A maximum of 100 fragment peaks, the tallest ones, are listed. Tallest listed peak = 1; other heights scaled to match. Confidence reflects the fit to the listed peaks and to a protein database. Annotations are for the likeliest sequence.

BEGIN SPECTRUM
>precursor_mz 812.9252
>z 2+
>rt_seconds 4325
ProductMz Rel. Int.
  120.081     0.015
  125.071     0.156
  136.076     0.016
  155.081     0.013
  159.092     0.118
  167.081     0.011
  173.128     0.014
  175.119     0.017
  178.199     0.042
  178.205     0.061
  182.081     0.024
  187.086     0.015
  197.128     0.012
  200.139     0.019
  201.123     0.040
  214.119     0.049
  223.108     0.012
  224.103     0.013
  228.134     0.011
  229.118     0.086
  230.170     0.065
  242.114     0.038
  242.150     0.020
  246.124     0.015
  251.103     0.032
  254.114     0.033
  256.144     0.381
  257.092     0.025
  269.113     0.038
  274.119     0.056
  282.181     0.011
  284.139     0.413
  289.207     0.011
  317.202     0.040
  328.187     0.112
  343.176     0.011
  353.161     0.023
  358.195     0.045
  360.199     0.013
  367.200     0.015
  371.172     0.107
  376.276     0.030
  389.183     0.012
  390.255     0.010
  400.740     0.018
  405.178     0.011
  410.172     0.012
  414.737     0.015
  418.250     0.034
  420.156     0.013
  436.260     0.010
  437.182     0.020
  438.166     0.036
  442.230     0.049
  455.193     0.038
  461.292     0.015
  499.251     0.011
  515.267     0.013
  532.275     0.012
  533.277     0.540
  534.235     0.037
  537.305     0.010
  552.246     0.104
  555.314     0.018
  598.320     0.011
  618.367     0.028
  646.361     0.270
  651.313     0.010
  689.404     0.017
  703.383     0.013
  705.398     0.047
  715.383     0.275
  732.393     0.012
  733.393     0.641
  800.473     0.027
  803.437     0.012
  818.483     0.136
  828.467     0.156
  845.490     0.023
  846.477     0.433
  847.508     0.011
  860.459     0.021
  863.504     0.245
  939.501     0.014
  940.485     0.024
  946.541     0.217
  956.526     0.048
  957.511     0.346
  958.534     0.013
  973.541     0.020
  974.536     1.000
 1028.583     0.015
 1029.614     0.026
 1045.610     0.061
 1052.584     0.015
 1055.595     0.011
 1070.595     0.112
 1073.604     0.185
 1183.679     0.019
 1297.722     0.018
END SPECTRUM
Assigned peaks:
y1 +Y 182.081
y2 +S 269.113
y3 +W 455.193
y4 +P 552.246
y5 +V 651.313
b1 +(+229.16)-S 317.202
b2 +T 418.250
b3 +D 533.277
b4 +I 646.361
b5 +S 733.393
b6 +L 846.477
b7 +Q 974.536
b8 +V 1073.604
y2-H2O 251.103
y3-H2O 437.182
y4-H2O 534.235
b3-H2O 515.267
b5-H2O 715.383
b6-H2O 828.467
b7-H2O 956.526
b7-NH3 957.511
b8-H2O 1055.595
a1 289.207
a2 390.255
a4 618.367
a5 705.398
a6 818.483
a7 946.541
a8 1045.610
int. IS-CO 173.128
int. VP 197.128
int. QV-CO 200.139
int. IS 201.123
int. QV 228.134
int. DI 229.118
int. LQ 242.150
int. WS-CO 246.124
int. PW-CO 256.144
int. WS 274.119
int. PW 284.139
int. PWS-H2O 353.161
int. PWS 371.172
immonium Y 136.076
immonium W 159.092
intact tag 230.170
Plausible peptides:
1. (+229.16)-STDISLQVPWSY, probability 99%
Monoisotopic mass: 1623.8347 Da | Mass error: +0.7 ppm | Bonds covered: 11 of 11 | From protein: Kynurenine 3-monooxygenase (Kmo, Q91WN4) | Neutral mass: 1623.836 Da | Order not shown by the fragments: none

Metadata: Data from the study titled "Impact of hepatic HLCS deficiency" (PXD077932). Derived from Mus musculus. The sample: run type: fraction series; material: liver; genotype: Hlcs floxed; time: 24 h fasted; tmt mix: eGFP-injected control and iCre-injected Hlcs liver knockout; fraction: 5. The proteins had been digested by trypsin. Fragment spectra were generated by HCD and measured on Orbitrap Fusion Lumos.